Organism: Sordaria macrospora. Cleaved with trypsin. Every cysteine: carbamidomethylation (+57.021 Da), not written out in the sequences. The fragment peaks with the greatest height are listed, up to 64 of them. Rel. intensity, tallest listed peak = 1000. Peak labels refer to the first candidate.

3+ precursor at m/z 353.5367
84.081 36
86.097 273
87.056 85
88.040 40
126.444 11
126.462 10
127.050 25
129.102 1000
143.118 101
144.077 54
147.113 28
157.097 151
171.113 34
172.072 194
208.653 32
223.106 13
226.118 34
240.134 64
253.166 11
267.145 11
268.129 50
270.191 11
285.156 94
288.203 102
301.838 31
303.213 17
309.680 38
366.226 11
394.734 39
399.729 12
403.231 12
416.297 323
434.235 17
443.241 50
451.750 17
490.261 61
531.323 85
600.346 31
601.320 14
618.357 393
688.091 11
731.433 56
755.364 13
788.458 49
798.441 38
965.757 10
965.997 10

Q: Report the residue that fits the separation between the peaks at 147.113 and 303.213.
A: Observed 156.100, residue mass 156.101, matched to arginine (R).

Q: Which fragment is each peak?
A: y1 +K = 147.11, y2 +R = 303.21, y3 +I = 416.30, y3(2+) = 208.65, y4 +D = 531.32, y5 +S = 618.36, y5(2+) = 309.68, y6 +L = 731.43, y6(2+) = 366.23, y7 +G = 788.46, y7(2+) = 394.73, y8(2+) +N = 451.75, b2 +GV = 157.10, y5-18 = 600.35, y5-17 = 601.32, y8-17(2+) = 443.24, a2 = 129.10, int GL-28 = 143.12, int NG-28 = 144.08, int GL = 171.11, int NG = 172.07, int IR = 270.19, int NGL = 285.16, immonium K-17 = 84.08, immonium L/I = 86.10, immonium N = 87.06, immonium D = 88.04

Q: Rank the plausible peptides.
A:
1. GVNGLSDIRK | 0.99

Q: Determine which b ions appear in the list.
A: b2.

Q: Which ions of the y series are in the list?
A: y1, y2, y3, y4, y5, y6, y7 and y8.

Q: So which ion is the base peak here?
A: The peak at m/z 129.102 comes from a2, that is, the first 2 residues (GV), charge 1+, minus CO.

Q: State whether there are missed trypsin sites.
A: The missed-cleavage count is 1, with no cut after R9.